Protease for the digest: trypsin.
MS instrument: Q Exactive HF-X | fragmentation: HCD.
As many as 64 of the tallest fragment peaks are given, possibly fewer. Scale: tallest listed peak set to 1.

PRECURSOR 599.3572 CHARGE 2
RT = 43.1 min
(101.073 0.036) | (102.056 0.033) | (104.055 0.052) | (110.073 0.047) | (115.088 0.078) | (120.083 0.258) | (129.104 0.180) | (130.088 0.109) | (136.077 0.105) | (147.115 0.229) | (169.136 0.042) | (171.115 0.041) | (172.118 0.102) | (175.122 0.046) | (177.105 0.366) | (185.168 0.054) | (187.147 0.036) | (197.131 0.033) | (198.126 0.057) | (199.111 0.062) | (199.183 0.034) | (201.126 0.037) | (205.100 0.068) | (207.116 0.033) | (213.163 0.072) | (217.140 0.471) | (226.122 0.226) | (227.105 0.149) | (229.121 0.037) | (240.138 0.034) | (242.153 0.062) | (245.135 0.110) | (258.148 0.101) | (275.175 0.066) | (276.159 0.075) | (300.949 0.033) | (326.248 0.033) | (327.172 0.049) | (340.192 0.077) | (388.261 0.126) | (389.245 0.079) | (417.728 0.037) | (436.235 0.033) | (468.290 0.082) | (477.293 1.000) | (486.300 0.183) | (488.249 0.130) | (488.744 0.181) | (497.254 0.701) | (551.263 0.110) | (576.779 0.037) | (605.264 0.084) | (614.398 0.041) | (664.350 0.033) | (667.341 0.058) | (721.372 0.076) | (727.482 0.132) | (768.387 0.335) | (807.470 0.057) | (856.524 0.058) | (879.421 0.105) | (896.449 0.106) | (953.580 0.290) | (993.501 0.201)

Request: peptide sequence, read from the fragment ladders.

The precursor's neutral mass is 1196.700 Da, given m/z 599.3572 and charge 2+.

Series: y; read from: C-terminus; start: water plus a proton (19.018):
y1 147.115: +128.097 = K
y2 276.159: +129.044 = E
y3 389.245: +113.086 = L/I
y4 486.300: +97.055 = P
y5 614.398: +128.098 = K
y6 727.482: +113.084 = L/I
y7 856.524: +129.042 = E
y8 953.580: +97.056 = P
Delta (MH+ - last y): 244.13 = a gap that fits F + P, or L/I + M (order open)

Together the steps give {244.13}PELKPLEK, with each open stretch written as its mass. Read L as L or I.

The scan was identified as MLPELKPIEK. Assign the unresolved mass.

ML weighs 244.125, for the gap of 244.13.
Calculated mass 1196.684 Da; observed 1196.700 Da.

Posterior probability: 99%
Peaks accounted for:
102.056 → immonium E
104.055 → immonium M
129.104 → y1-H2O
130.088 → y1-NH3
147.115 → y1
217.140 → a2
245.135 → b2
258.148 → y2-H2O
276.159 → y2
340.192 → int. LPE
389.245 → y3
468.290 → y4-H2O
477.293 → y8++
486.300 → y4
614.398 → y5
727.482 → y6
856.524 → y7
953.580 → y8
Probably co-isolated: GFPQTYDLEK/2 at m/z 599.30, with b2 205.100, y5 667.341, y6 768.387, y7 896.449, y8 993.501